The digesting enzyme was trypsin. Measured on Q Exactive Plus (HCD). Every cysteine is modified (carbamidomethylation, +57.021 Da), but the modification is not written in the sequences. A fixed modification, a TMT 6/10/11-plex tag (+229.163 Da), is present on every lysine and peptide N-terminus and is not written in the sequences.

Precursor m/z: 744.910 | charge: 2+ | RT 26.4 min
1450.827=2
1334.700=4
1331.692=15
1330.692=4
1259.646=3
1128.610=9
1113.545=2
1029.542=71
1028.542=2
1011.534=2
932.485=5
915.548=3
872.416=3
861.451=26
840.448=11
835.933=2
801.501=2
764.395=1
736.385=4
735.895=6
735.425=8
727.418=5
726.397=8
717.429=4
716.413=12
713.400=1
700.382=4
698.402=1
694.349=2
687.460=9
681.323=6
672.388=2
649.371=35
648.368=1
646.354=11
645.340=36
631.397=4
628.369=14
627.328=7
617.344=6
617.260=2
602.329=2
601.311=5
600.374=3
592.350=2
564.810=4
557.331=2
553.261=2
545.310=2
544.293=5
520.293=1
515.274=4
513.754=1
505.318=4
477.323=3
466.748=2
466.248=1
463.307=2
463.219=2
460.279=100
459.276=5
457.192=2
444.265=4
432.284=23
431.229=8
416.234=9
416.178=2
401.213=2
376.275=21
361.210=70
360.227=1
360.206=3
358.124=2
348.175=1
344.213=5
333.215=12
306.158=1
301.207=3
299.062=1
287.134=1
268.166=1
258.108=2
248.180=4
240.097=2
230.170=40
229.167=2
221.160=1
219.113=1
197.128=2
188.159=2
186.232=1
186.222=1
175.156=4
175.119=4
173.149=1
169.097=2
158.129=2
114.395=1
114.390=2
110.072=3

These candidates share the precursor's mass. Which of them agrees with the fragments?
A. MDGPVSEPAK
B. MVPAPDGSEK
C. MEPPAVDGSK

Candidate B, MVPAPDGSEK. The counts of b and y ions that match are 5 for A, 19 for B and 6 for C.

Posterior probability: 0.99
What each peak is:
PA internal: 169.097
VP internal: 197.128
intact tag: 230.170
VPA internal: 268.166
a1: 333.215
b1: 361.210
y1: 376.275
y6^2: 431.229
a2: 432.284
b2: 460.279
y7^2: 466.748
y2: 505.318
y8^2: 515.274
b3: 557.331
y9^2: 564.810
y3: 592.350
a4: 600.374
b4: 628.369
y4: 649.371
y5: 764.395
b6: 840.448
y6: 861.451
y7: 932.485
y8-18: 1011.534
y8: 1029.542
b9: 1113.545
y9: 1128.610